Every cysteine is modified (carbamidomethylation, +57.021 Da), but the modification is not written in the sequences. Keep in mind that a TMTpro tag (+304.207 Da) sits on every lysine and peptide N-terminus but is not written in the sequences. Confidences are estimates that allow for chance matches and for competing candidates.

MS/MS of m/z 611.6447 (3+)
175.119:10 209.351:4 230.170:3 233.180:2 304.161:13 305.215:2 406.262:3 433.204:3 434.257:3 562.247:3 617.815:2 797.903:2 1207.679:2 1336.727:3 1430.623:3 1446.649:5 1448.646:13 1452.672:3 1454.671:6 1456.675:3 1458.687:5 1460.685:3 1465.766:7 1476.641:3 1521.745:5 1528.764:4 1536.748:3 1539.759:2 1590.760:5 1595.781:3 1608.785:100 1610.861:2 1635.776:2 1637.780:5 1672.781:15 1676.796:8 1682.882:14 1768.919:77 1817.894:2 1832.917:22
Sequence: EM[+15.9949]EKEEEER
Estimated confidence: 90%
Could also be: -
Modified residues: oxidation on M2
Monoisotopic mass: 1831.9119 Da
Order taken from the database: M2-E5
Fragment matches: y(1) +R = 175.119; y(2) +E = 304.161; y(3) +E = 433.204; y(4) +E = 562.247; b(1) +E = 434.257; y(7)-H2O²⁺ = 617.815; b(5)-CH4SO = 1207.679; b(6)-CH4SO = 1336.727; b(7)-CH4SO = 1465.766; a(1) = 406.262; parent = 1832.917; cleaved tag = 305.215

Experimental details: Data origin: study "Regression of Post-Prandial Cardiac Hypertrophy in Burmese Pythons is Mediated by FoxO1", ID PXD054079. The specimen is from Python bivittatus. Conditions of this sample: material: heart ventricle tissue; mixed: pooled feeding timepoints (TMT multiplex). Cleavage enzyme: trypsin. Acquisition was done on Q Exactive HF-X. Note that fragments of known charge are reported as if singly charged.